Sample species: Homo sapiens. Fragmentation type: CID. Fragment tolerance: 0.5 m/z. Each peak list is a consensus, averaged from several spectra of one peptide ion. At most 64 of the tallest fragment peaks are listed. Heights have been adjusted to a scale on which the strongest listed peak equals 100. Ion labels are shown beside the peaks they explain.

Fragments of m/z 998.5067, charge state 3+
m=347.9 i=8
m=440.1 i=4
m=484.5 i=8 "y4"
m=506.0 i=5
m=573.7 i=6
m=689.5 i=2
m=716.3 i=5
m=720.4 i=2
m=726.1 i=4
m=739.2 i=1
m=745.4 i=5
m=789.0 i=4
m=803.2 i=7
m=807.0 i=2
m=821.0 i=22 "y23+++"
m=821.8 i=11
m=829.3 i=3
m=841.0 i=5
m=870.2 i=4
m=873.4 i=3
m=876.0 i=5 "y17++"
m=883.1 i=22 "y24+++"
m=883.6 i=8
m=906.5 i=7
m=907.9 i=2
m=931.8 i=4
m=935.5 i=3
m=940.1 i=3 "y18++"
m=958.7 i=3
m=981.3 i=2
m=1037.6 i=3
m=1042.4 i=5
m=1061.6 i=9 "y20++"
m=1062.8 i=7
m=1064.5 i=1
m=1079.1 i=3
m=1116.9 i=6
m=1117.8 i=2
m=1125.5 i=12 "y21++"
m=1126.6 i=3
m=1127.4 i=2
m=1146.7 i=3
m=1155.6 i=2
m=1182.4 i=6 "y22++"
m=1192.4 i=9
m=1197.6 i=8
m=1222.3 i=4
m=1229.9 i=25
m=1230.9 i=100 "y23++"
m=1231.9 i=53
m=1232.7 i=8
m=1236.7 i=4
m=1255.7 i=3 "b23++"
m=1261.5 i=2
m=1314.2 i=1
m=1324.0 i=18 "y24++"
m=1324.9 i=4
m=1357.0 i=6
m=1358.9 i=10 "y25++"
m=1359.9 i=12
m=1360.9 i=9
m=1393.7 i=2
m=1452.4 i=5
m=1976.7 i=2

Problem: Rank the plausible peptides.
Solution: YIAWPLQGWQATFGGGDHPPKSDLVPR
Assignment confidence: 99%
Runners-up: none

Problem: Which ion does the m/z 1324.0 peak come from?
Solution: m/z 1324.0, ion y24++, the last 24 residues (WPLQGWQATFGGGDHPPKSDLVPR), charge 2+.

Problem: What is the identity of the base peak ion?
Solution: m/z: 1230.9 | Ion: y23++ | Description: the last 23 residues (PLQGWQATFGGGDHPPKSDLVPR), charge 2+

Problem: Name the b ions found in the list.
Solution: b23.